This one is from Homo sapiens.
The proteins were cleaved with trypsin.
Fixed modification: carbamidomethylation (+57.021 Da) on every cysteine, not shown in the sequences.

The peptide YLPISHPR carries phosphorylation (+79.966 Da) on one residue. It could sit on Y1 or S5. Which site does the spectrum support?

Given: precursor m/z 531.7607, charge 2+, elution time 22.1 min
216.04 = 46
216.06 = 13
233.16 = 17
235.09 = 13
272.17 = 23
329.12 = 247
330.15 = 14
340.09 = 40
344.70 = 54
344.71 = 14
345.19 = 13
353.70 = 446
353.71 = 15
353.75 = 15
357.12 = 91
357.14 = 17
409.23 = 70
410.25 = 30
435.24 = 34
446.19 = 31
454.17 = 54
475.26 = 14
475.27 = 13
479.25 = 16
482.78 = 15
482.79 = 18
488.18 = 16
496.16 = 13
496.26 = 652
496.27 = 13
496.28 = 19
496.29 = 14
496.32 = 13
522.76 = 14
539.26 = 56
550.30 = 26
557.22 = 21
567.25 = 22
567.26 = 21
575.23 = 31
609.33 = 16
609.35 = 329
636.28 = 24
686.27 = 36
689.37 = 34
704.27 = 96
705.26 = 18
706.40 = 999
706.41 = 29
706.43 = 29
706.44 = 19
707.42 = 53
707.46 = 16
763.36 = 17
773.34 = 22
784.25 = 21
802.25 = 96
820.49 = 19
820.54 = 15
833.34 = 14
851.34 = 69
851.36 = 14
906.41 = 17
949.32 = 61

The assignment to Y1 agrees with y_6 2+ at 353.70, y_4 at 496.26 and y_6 at 706.40, while the assignment to S5 does not. Answer: Y1 (Y(+79.97)LPISHPR).

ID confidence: confident
Fragment assignments: 216.04 is a_1, 272.17 is y_2, 329.12 is a_2, 344.70 is y_6-H2O 2+, 345.19 is y_6-NH3 2+, 353.70 is y_6 2+, 357.12 is b_2, 409.23 is y_3, 410.25 is y_7 2+, 435.24 is int PISH, 454.17 is b_3, 496.26 is y_4, 522.76 is precursor-H2O 2+, 539.26 is a_4, 567.25 is b_4, 609.35 is y_5, 636.28 is b_5-H2O, 689.37 is y_6-NH3, 706.40 is y_6, 773.34 is b_6-H2O